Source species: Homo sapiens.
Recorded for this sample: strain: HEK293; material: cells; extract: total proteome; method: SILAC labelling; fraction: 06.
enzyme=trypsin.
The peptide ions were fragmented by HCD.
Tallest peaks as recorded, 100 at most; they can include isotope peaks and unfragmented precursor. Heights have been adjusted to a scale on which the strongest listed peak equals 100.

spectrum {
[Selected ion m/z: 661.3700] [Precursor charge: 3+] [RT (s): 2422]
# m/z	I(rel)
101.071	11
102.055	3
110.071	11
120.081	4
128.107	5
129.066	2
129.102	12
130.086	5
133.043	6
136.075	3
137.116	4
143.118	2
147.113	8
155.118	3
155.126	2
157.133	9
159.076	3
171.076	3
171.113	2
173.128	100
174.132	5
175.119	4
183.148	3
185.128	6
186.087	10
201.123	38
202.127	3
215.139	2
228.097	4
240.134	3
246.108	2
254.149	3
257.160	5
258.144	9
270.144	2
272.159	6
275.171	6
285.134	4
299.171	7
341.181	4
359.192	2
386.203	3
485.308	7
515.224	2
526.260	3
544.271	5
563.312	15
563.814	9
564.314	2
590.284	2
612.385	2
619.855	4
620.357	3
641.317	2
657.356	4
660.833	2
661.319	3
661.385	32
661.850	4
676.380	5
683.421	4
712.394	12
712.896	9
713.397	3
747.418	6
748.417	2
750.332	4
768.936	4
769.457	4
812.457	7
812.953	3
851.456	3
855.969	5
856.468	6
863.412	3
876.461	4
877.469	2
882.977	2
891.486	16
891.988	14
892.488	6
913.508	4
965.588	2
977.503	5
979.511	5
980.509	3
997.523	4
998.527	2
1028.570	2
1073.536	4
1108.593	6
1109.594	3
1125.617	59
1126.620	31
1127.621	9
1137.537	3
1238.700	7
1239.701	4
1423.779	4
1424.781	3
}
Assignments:
m/z 147.113: y1 +K
m/z 275.171: y2 +Q
m/z 485.308: y4 +PI
m/z 1028.570: y8
m/z 1125.617: y9 +P
m/z 563.312: y9^2+
m/z 1238.700: y10 +I
m/z 619.855: y10^2+
m/z 1423.779: y12 +GQ
m/z 712.394: y12^2+
m/z 768.936: y13^2+ +L
m/z 812.457: y14^2+ +S
m/z 855.969: y15^2+ +S
m/z 891.486: y16^2+ +A
m/z 201.123: b2 +TV
m/z 272.159: b3 +A
m/z 359.192: b4 +S
m/z 129.102: y1-18
m/z 130.086: y1-17
m/z 257.160: y2-18
m/z 258.144: y2-17
m/z 1108.593: y9-17
m/z 882.977: y16-17^2+
m/z 254.149: b3-18
m/z 341.181: b4-18
m/z 173.128: a2
m/z 143.118: int VA-28
m/z 159.076: int AS
m/z 171.113: int VA
m/z 186.087: int GQ
m/z 228.097: int ASS-18
m/z 246.108: int ASS
m/z 299.171: int LGQ
m/z 386.203: int SLGQ
m/z 641.317: int PMQRQ
m/z 101.071: imm. Q
m/z 174.132: a2 M+1
m/z 202.127: b2 M+1
m/z 563.814: y9^2+ M+1
m/z 564.314: y9^2+ M+2
m/z 620.357: y10^2+ M+1
m/z 712.896: y12^2+ M+1
m/z 713.397: y12^2+ M+2
m/z 812.953: y14^2+ M+1
m/z 856.468: y15^2+ M+1
m/z 891.988: y16^2+ M+1
m/z 892.488: y16^2+ M+2
m/z 1109.594: y9-17 M+1
m/z 1126.620: y9 M+1
m/z 1127.621: y9 M+2
m/z 1239.701: y10 M+1
m/z 1424.781: y12 M+1
Putative peptide: TVASSLGQIPMQRQPIQK
Conf.: 0.90
Runners-up: none close
Molecular formula: C85H148N26O26S | Error: +5.2 ppm | Bond coverage: 11 of 17 | Measured neutral mass: 1981.088 Da | Stretches of unproven order: T1-V2, G7-Q8, M11-Q14, P15-I16